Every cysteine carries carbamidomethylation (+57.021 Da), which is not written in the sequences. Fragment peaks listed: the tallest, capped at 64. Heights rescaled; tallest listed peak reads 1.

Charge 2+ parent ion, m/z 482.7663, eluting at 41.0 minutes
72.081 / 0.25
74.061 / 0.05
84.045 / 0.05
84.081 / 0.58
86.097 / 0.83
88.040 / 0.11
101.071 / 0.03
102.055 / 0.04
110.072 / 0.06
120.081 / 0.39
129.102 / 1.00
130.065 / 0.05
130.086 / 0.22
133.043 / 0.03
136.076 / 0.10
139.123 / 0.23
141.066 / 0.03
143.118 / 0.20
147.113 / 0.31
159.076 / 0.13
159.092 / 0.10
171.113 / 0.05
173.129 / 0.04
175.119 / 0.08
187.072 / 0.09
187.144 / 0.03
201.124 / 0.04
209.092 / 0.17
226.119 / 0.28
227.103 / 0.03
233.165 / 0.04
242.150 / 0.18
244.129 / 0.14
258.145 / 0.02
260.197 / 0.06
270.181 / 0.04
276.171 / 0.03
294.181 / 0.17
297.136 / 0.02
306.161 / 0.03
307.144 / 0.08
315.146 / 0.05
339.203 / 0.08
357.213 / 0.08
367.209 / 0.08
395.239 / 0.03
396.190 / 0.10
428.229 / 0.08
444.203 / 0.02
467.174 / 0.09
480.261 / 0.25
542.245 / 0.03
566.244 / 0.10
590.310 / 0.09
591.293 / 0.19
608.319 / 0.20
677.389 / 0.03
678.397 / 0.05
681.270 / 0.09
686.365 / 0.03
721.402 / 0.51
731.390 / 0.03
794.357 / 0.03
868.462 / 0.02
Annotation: y1 +K 147.113; y2 +F 294.181; y3 +W 480.261; y4 +Q 608.319; y5 +I 721.402; b2 +DK 244.129; b3 +I 357.213; y1-H2O 129.102; y1-NH3 130.086; y2-H2O 276.171; y4-H2O 590.310; y4-NH3 591.293; b2-H2O 226.119; b2-NH3 227.103; b3-H2O 339.203; a1 88.040; int IQ 242.150; int QW 315.146; int IQW 428.229; immonium Q-NH3 84.045; immonium K-NH3 84.081; immonium L/I 86.097; immonium Q 101.071; immonium F 120.081; immonium W 159.092
Possible identities:
1. DKIQWFK: 99%
Molecular formula: C47H69N11O11
Calculated monoisotopic mass: 963.5178 Da
Precursor mass error: +0.3 ppm
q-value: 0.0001
Measured neutral mass: 963.518 Da
Order taken from the database: D1-K2

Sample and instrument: The sample under study is from Schistosoma mansoni. Recorded for this sample: material: esophageal fragment; time: adult, 45 days after mouse infection. Protease used: trypsin.